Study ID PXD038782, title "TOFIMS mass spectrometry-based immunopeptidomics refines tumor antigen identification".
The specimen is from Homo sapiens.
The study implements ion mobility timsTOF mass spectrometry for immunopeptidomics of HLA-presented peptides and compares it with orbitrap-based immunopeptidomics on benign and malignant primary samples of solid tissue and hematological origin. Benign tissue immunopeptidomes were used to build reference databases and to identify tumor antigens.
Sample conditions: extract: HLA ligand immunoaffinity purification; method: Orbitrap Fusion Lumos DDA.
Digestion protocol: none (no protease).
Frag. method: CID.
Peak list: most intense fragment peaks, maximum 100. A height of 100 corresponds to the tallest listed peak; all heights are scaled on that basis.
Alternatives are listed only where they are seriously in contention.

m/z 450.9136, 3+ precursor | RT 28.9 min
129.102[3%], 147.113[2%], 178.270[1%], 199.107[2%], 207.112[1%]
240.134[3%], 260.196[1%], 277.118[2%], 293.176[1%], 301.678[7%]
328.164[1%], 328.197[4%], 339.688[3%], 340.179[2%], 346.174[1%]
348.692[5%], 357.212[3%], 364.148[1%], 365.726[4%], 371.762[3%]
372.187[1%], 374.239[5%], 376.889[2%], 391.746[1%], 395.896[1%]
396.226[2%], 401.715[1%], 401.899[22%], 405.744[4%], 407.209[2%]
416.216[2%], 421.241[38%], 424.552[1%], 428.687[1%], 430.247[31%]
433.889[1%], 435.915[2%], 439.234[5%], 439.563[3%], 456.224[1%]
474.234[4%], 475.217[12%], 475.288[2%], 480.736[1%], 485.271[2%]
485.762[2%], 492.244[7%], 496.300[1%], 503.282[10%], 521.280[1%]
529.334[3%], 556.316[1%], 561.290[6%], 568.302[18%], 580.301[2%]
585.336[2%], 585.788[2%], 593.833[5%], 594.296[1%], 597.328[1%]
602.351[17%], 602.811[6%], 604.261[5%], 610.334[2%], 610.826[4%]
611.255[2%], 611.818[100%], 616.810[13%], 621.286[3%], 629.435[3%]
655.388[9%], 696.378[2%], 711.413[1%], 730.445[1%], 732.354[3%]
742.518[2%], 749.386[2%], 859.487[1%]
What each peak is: y1 +K at 147.113; y2 +L at 260.196; y3 +N at 374.239; y4 +E at 503.282; y5 +V at 602.351; y5 2+ at 301.678; y6 +K at 730.445; y6 2+ at 365.726; y7 +E at 859.487; y7 2+ at 430.247; y9 2+ +FE at 568.302; y10 2+ +S at 611.818; b4 at 492.244; b5 +E at 621.286; b6 +K at 749.386; b10 2+ at 602.811; y1-H2O at 129.102; y3-NH3 at 357.212; y4-H2O at 485.271; y7-H2O 2+ at 421.241; y8-H2O 2+ at 485.762; b2-NH3 at 199.107; b3-NH3 at 346.174; b4-H2O at 474.234; b4-NH3 at 475.217; b5-NH3 at 604.261; b6-NH3 at 732.354; b7-NH3 2+ at 416.216; b8-NH3 2+ at 480.736; b10-NH3 2+ at 594.296; internal FE at 277.118; internal SFE at 364.148
Suggested sequence: KSFEEKVENLK [0.99]
Monoisotopic mass: 1349.7191 Da; Precursor mass error: -0.1 ppm; Backbone bonds with an ion: 9 of 10; Taxon: Homo sapiens; Observed mass: 1349.719 Da